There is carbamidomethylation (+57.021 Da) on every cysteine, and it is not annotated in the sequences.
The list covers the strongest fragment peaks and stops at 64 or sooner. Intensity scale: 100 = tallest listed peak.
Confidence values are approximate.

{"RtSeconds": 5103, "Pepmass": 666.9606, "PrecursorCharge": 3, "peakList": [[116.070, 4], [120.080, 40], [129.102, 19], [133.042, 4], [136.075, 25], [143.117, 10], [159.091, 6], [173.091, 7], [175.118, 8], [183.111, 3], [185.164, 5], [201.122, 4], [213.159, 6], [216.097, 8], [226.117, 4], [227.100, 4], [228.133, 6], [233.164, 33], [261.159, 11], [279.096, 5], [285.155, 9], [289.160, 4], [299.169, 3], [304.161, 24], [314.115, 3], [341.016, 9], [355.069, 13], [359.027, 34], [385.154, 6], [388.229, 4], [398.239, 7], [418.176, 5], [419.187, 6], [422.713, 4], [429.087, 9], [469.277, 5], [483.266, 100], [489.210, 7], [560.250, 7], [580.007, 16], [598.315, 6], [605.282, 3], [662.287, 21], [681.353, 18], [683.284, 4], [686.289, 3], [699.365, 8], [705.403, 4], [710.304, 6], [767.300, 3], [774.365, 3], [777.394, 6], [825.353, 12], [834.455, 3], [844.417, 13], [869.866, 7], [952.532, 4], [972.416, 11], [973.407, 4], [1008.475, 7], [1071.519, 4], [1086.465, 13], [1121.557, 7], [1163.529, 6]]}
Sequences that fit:
* FIYDMDKNFYGWDER | secure, 99%
Monoisotopic mass: 1997.8618 Da; Mass error: -0.9 ppm; Bonds covered: 8 of 14; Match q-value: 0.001; Protein: Acetyl-coenzyme A carboxylase carboxyl transferase subunit beta, chloroplastic (accD, P56765); Residues: 41-55; Order taken from the database: F1-I2, Y3-K7, G11-W12
Assigned peaks:
175.118: y1+ +R
304.161: y2+ +E
419.187: y3+ +D
662.287: y5+ +GW
825.353: y6+ +Y
972.416: y7+ +F
1086.465: y8+ +N
869.866: y13++
261.159: b2+ +FI
767.300: b6-H2O+
233.164: a2+
489.210: int MDKN
120.080: immonium F
136.075: immonium Y
159.091: immonium W

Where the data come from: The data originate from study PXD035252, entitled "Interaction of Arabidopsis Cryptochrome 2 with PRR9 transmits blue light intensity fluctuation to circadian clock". Sample origin: Arabidopsis thaliana. Sample conditions: genotype: PRR9:PRR9-GFP transgenic; material: seedlings; treatment: blue light 40 µmol m-2 s-1; time: 5 h blue light from ZT0 (ZT5); medium: MS medium with 3% sucrose; extract: GFP-Trap immunoprecipitation of PRR9-GFP, on-bead trypsin digest. Cleavage enzyme: trypsin. Instrument: Orbitrap Fusion Lumos; fragmentation: HCD.